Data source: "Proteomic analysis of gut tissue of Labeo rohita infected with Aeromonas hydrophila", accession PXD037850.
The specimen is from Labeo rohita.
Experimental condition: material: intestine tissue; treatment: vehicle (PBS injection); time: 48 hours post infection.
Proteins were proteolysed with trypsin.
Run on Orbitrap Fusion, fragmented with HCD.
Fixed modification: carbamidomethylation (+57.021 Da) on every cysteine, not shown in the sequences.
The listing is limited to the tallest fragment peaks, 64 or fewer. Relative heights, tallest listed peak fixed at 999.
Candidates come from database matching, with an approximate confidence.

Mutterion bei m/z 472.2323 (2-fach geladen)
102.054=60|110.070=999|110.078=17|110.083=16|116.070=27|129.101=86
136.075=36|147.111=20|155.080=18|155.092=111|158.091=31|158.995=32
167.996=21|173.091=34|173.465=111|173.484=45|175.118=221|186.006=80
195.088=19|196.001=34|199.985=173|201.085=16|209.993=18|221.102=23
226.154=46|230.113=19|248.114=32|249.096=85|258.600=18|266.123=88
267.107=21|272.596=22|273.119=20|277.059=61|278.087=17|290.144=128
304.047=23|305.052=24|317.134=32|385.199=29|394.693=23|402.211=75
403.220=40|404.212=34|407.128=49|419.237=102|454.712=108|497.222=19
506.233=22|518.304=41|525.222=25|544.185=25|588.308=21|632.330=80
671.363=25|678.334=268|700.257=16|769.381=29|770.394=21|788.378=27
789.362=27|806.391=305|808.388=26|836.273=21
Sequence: HQCVPFR
Confidence in the match: 99%
Elemental formula: C41H62N14O10S; Matched intensity: 53%; Backbone bonds with an ion: 5 of 6; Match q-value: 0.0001; Organism: Labeo rohita
Assignments:
110.070 imm H
158.091 y1-NH3
175.118 y1
248.114 b2-H2O
249.096 b2-NH3
266.123 b2
402.211 y3-NH3
419.237 y3
497.222 a4
518.304 y4
525.222 b4
678.334 y5
789.362 y6-NH3
806.391 y6